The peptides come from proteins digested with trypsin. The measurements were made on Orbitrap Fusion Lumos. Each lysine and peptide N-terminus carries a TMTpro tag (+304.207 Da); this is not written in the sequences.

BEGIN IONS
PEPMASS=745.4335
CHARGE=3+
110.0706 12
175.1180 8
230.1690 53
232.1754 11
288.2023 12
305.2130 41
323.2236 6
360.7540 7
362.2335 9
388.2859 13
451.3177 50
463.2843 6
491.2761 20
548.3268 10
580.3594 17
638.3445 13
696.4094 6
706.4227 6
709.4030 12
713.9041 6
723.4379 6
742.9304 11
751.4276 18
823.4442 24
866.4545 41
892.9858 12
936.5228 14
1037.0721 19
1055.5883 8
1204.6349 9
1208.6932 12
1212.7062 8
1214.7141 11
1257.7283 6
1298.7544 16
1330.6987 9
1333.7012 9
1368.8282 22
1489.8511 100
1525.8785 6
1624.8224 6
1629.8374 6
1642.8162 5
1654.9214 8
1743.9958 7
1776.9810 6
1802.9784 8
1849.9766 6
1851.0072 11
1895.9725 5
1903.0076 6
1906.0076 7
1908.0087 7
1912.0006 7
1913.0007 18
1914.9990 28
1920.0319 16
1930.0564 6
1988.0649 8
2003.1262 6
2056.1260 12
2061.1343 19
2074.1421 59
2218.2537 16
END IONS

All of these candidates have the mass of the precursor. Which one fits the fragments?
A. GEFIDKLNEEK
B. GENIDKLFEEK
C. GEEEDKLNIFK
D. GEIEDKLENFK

A
b and y ions matched in the spectrum: 16 for A, 8 for B, 4 for C and 4 for D.

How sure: almost certain, 99%
Labelled peaks:
whole tag 305.2130
b1 362.2335
y1 451.3177
a2 463.2843
b2 491.2761
y2 580.3594
b3 638.3445
b7(2+) 706.4227
y3 709.4030
a4 723.4379
b4 751.4276
y4 823.4442
b5 866.4545
y5 936.5228
b6 1298.7544
y6 1368.8282
b8 1525.8785
b9 1654.9214
y9 1743.9958